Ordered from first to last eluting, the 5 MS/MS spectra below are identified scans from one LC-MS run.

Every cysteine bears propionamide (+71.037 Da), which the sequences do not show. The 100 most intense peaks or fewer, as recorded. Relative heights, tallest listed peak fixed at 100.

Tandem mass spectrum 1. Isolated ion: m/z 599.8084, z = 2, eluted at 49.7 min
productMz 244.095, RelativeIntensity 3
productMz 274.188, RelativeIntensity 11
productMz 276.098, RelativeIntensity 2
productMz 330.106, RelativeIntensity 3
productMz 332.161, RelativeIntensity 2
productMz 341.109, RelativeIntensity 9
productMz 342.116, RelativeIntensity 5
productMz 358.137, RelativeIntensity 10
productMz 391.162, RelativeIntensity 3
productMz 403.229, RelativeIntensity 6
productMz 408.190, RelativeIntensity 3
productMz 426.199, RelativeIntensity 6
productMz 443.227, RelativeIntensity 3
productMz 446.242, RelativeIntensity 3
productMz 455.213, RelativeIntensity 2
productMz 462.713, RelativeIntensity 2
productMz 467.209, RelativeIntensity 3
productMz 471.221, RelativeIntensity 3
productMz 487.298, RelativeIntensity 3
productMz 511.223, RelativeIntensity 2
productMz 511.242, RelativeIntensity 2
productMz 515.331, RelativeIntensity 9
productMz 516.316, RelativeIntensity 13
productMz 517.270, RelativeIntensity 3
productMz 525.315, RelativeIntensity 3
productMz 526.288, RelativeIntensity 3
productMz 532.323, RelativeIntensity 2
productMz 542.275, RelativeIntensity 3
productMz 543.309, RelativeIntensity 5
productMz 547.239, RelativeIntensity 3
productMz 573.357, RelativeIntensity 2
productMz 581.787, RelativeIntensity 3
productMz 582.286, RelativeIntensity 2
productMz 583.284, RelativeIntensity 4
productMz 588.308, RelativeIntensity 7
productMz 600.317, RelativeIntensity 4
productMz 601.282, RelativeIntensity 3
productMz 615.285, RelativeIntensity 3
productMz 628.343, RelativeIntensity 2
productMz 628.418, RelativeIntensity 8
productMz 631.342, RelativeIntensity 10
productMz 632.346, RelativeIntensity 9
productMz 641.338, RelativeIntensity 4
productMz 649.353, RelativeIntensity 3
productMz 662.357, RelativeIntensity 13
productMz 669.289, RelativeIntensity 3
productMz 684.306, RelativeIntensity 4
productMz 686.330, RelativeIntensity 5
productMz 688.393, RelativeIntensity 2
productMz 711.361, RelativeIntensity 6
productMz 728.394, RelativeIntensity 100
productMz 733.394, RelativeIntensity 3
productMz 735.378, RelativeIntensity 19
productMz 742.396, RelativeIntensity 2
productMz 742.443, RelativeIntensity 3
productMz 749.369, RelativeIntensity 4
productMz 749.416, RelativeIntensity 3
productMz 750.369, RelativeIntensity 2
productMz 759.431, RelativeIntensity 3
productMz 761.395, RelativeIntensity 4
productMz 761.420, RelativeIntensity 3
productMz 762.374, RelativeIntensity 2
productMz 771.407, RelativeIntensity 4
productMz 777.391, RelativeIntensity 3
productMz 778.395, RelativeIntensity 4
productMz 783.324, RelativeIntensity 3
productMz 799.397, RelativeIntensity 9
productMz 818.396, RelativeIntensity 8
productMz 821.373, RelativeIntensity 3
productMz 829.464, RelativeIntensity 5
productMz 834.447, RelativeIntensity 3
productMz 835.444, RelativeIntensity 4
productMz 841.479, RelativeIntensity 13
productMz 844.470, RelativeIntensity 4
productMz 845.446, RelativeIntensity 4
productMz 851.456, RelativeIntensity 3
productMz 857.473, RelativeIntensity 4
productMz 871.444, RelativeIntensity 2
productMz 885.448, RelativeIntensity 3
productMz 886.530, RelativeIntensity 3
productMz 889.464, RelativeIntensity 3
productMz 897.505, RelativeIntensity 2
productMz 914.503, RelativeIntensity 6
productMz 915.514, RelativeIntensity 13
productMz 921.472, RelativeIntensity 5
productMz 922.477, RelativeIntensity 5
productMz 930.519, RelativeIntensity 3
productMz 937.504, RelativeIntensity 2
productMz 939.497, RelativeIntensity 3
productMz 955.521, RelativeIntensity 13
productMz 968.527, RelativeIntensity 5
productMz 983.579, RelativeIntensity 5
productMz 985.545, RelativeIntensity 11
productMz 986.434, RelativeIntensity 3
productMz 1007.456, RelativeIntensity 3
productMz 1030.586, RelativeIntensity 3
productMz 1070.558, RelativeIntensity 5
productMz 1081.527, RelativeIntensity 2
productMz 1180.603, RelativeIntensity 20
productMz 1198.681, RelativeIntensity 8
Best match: QDNLPDIEVR [99%]
Modifications: none; Elemental formula: C50H83N15O19; Precursor mass error: +2.7 ppm
Fragment assignments:
274.188	y2
403.229	y3
516.316	y4
631.342	y5
728.394	y6
841.479	y7
955.521	y8
1070.558	y9
244.095	b2
358.137	b3
471.221	b4
937.504	y8-H2O
341.109	b3-NH3
443.227	a4
455.213	internal-PDIE

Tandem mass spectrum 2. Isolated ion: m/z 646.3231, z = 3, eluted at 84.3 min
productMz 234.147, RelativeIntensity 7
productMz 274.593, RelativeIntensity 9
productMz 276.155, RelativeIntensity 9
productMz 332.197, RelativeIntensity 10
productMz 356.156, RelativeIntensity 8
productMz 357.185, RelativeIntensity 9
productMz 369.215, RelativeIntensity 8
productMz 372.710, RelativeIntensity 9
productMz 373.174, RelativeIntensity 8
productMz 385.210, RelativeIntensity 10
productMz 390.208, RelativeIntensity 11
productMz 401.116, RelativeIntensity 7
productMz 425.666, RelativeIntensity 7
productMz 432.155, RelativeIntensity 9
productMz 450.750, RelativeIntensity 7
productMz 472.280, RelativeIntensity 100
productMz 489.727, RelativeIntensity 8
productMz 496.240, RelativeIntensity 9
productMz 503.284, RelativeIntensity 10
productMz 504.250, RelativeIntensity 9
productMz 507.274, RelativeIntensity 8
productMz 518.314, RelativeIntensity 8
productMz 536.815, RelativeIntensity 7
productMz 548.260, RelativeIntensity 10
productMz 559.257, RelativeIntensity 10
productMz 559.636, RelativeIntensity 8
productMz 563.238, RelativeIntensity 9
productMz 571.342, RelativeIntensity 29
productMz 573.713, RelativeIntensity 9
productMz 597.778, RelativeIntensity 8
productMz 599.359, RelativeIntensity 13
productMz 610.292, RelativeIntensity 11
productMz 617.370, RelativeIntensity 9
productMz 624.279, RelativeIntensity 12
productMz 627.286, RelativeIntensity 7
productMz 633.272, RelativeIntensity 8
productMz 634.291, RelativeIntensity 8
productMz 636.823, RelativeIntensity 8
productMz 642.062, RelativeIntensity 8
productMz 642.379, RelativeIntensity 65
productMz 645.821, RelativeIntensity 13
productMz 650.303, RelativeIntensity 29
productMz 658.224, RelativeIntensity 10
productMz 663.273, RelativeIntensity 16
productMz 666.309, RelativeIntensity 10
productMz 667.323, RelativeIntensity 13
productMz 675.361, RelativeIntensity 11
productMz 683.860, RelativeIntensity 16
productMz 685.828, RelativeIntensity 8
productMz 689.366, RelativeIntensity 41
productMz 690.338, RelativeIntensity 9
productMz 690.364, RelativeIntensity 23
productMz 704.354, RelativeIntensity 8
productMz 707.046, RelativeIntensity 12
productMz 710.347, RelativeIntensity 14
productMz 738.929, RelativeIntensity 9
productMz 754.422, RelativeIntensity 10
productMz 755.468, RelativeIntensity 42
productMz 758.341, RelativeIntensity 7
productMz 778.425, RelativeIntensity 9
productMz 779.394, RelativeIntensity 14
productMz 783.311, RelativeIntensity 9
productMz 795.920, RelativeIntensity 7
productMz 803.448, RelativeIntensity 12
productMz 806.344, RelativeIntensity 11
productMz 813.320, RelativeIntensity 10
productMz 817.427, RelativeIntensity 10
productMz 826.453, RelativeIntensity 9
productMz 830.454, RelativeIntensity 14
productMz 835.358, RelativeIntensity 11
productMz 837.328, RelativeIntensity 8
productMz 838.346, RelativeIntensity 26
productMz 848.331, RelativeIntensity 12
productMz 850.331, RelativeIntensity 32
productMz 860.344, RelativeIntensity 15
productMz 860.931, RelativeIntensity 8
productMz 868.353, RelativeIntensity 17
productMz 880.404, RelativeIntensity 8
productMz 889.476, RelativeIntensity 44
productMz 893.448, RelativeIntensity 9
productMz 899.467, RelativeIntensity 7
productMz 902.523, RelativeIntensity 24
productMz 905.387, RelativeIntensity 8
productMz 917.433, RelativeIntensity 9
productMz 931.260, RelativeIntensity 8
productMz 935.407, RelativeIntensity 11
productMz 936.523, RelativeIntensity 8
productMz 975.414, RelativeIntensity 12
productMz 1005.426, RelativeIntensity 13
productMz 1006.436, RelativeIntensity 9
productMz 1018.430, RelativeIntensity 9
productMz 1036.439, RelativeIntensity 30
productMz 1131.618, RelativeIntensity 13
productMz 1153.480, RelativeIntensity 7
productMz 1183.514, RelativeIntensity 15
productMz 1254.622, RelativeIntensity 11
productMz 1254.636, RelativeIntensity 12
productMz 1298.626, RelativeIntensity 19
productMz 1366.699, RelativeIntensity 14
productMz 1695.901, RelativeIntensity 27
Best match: FLQDCQELSLWINEK [90%]
Modifications: only the fixed ones; Elemental formula: C87H133N21O27S; Precursor mass error: +3.8 ppm
Fragment assignments:
276.155	y2
390.208	y3
503.284	y4
689.366	y5
889.476	y7
1131.618	y9
504.250	b4
806.344	b6
935.407	b7
373.174	y3-NH3
690.364	y5 iso1

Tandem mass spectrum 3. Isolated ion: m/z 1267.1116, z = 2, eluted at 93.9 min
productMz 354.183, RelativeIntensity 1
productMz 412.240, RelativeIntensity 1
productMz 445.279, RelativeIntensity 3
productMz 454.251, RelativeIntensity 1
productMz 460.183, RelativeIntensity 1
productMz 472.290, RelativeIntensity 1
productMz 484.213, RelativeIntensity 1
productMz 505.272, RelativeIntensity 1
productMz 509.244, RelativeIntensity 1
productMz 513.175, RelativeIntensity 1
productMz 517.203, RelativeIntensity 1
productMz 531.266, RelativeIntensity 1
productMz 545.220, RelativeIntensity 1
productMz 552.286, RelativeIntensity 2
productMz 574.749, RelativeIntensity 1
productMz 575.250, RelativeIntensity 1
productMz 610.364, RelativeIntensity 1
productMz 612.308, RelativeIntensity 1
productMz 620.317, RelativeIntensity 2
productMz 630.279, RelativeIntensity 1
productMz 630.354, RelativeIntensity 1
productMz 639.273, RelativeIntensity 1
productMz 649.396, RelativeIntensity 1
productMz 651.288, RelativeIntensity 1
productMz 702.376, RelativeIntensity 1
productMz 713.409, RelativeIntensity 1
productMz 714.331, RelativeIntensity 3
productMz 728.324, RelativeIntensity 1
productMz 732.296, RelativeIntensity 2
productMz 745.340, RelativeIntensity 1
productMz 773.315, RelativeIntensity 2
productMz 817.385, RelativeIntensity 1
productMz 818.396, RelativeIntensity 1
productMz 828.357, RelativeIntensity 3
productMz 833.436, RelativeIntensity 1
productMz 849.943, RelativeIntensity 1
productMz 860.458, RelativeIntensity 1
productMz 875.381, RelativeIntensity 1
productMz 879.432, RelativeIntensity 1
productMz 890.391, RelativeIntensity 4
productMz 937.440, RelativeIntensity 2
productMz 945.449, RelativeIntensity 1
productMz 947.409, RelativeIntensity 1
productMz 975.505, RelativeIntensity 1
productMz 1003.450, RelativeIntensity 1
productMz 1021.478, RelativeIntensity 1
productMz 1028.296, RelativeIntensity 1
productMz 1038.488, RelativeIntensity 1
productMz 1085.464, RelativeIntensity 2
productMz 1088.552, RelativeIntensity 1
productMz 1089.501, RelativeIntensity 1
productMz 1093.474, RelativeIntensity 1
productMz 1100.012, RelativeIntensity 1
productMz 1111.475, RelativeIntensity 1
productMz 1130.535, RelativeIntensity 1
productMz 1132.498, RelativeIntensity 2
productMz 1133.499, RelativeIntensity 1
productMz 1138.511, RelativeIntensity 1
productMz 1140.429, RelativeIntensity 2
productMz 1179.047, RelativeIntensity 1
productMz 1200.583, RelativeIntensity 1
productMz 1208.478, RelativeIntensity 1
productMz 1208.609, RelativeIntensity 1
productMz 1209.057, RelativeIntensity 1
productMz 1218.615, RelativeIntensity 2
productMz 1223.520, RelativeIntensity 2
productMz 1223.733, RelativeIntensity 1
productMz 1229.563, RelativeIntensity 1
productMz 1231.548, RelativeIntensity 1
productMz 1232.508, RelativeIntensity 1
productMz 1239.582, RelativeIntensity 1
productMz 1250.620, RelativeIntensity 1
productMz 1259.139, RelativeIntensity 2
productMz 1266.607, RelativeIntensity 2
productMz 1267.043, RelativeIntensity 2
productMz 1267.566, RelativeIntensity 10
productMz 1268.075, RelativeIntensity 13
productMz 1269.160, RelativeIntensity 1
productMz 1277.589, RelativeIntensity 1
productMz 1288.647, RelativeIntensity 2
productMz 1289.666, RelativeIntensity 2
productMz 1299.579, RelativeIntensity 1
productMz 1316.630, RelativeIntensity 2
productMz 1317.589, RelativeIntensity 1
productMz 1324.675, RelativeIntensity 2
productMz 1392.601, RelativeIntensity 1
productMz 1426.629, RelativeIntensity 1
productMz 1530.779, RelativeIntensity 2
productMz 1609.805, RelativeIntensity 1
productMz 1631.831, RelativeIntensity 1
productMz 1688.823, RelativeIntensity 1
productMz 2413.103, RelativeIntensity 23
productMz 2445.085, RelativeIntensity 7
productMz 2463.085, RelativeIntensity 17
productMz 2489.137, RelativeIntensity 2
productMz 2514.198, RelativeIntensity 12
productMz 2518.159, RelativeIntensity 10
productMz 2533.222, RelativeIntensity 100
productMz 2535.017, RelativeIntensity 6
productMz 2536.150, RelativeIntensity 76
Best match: WNTDNTLGTEIAIEDQICQGLK [90%]
Modifications: only the fixed ones; Elemental formula: C108H173N29O39S; Precursor mass error: -3.1 ppm
Fragment assignments:
445.279	y4
860.458	y7
975.505	y8
1288.647	y11
1530.779	y13
1631.831	y14
1688.823	y15
517.203	b4
732.296	b6
1003.450	b9
1132.498	b10
1316.630	b12
1200.583	y10-NH3
828.357	b7-NH3
1299.579	b12-NH3
2533.222	prec
1133.499	b10 iso1

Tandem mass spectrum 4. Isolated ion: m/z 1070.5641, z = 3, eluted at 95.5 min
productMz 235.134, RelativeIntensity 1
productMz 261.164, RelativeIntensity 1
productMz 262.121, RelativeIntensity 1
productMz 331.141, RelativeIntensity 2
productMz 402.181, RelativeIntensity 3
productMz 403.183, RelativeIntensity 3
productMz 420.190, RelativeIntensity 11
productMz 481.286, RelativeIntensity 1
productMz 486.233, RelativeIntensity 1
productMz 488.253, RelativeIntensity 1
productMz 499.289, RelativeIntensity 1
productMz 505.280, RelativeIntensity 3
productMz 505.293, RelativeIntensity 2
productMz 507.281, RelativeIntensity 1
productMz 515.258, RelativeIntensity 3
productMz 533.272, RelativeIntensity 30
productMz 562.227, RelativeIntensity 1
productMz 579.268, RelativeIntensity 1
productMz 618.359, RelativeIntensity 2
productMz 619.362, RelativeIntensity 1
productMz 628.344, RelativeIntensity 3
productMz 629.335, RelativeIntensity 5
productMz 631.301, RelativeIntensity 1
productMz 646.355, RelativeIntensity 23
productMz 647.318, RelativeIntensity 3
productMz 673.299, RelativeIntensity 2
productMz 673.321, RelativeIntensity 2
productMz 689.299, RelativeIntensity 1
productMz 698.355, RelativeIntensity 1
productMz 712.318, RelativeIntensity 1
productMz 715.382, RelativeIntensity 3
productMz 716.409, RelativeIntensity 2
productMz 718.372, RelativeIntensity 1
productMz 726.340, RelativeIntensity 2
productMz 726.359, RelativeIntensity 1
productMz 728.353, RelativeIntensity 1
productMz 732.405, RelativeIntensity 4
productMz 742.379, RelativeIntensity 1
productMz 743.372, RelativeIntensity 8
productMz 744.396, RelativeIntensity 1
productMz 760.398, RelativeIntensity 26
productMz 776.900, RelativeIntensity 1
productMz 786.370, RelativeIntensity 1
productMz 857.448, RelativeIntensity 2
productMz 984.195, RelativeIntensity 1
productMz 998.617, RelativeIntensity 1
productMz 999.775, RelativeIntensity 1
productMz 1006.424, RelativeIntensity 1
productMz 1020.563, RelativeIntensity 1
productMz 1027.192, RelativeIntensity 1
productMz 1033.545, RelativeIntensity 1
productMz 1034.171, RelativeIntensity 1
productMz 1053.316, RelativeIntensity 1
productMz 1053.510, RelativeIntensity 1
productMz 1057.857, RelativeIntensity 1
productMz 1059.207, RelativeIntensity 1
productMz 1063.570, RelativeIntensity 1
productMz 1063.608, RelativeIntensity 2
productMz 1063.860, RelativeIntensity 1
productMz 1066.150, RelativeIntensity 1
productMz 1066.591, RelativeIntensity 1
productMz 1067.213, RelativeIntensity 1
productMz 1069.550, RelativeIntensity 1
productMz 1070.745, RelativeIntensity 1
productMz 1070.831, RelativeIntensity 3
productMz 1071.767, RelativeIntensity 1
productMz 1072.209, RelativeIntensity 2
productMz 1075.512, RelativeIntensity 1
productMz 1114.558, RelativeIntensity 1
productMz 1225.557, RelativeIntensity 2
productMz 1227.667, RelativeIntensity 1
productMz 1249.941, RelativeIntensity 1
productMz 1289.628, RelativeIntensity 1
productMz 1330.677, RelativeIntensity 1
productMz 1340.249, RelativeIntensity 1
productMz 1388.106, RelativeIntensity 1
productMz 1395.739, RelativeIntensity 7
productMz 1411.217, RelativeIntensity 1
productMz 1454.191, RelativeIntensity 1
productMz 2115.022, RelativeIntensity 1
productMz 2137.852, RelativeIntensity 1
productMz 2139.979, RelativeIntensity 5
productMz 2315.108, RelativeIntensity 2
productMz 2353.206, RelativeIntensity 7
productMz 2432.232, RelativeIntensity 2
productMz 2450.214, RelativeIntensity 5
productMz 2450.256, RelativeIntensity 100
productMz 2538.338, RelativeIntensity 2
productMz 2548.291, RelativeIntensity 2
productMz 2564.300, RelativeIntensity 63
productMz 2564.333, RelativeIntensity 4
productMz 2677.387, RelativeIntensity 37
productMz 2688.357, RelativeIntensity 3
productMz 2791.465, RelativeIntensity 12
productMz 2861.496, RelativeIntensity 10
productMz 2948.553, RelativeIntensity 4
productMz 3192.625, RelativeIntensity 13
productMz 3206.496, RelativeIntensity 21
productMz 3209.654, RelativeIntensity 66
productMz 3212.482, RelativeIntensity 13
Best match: NFSAIINPPQACILAIGASEDKLVPADNEK [90%]
Modifications: only the fixed ones; Elemental formula: C141H229N37O46S; Precursor mass error: +8.3 ppm
Fragment assignments:
673.321	y6
507.281	y9^2
2353.206	y22
2450.256	y23
2564.300	y24
2677.387	y25
1395.739	y26^2
2861.496	y27
2948.553	y28
262.121	b2
420.190	b4
533.272	b5
646.355	b6
760.398	b7
857.448	b8
728.353	y14-NH3^2
2432.232	y23-H2O
1330.677	y25-NH3^2
331.141	b3-H2O
402.181	b4-H2O
515.258	b5-H2O
628.344	b6-H2O
629.335	b6-NH3
743.372	b7-NH3
505.280	a5
618.359	a6
732.405	a7
3209.654	prec

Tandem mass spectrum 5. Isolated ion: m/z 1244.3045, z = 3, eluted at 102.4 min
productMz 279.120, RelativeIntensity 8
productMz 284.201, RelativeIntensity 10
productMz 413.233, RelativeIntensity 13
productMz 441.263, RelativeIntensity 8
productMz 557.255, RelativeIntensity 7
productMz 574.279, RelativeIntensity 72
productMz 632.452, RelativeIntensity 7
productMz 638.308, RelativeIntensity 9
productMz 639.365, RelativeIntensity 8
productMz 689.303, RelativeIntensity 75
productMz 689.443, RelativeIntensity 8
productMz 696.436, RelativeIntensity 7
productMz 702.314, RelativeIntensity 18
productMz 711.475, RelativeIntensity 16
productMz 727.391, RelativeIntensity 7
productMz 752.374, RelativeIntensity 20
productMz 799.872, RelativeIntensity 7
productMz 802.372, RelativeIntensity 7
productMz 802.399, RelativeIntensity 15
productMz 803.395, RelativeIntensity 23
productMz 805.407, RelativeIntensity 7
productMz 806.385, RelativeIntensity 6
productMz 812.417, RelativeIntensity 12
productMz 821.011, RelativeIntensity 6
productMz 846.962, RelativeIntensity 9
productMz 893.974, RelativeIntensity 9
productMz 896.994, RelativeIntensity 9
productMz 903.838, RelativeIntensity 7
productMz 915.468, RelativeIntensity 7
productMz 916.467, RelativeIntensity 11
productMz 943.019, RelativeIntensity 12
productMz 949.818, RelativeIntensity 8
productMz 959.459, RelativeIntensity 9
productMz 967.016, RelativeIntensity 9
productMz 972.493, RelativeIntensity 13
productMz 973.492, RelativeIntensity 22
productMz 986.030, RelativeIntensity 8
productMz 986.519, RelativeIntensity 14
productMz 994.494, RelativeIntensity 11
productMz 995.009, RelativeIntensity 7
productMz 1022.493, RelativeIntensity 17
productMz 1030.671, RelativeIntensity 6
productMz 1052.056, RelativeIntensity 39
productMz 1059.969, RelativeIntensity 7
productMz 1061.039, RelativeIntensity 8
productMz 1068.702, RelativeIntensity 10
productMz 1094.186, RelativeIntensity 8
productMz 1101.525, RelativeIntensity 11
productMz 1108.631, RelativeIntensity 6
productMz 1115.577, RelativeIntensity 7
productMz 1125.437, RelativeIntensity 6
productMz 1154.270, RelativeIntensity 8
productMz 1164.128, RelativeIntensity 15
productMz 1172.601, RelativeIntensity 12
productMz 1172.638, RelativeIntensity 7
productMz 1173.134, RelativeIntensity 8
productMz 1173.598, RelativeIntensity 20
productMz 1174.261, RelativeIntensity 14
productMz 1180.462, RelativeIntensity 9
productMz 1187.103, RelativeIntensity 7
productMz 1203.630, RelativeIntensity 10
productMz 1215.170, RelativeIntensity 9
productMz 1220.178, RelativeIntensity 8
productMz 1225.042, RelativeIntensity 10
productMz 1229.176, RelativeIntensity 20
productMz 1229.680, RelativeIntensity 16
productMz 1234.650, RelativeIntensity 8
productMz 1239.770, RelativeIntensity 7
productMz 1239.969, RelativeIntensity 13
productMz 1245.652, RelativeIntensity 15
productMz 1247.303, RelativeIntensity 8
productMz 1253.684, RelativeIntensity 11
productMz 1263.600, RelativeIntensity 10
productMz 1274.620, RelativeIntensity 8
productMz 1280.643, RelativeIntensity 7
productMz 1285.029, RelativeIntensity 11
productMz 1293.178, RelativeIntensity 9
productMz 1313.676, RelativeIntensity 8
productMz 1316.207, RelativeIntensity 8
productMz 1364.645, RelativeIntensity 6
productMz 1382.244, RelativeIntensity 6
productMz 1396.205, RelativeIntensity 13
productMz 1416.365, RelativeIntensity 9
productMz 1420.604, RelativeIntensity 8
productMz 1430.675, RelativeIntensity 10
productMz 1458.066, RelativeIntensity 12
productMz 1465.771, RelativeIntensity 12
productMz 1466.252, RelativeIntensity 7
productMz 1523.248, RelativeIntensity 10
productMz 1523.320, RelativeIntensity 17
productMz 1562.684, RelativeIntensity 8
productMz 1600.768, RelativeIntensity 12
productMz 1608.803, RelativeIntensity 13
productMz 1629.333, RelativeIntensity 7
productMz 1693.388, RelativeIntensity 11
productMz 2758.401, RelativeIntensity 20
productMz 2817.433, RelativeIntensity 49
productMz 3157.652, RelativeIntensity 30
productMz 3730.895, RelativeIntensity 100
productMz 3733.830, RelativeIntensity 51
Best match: TLPTLQELHLSDNLLGDAGLQLLCEGLLDPQCR [90%]
Modifications: only the fixed ones; Elemental formula: C161H268N44O53S2; Precursor mass error: -4.1 ppm
Fragment assignments:
574.279	y4
689.303	y5
802.399	y6
915.468	y7
972.493	y8
1101.525	y9
413.233	b4
995.009	b19^2
1115.577	b21^2
3157.652	b29
557.255	y4-NH3
806.385	y13-H2O^2
2817.433	y25-H2O
1465.771	y26-H2O^2
1466.252	y26-NH3^2
986.030	b19-H2O^2
986.519	b19-NH3^2
1220.178	b23-NH3^2
284.201	a3
3730.895	prec

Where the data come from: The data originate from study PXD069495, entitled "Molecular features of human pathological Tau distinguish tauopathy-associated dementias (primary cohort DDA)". The sample originates from Homo sapiens. Sample conditions: material: cerebral cortex; clinical group: Alzheimer disease; extract: sarkosyl-insoluble fraction. enzyme=trypsin. MS used: timsTOF Pro.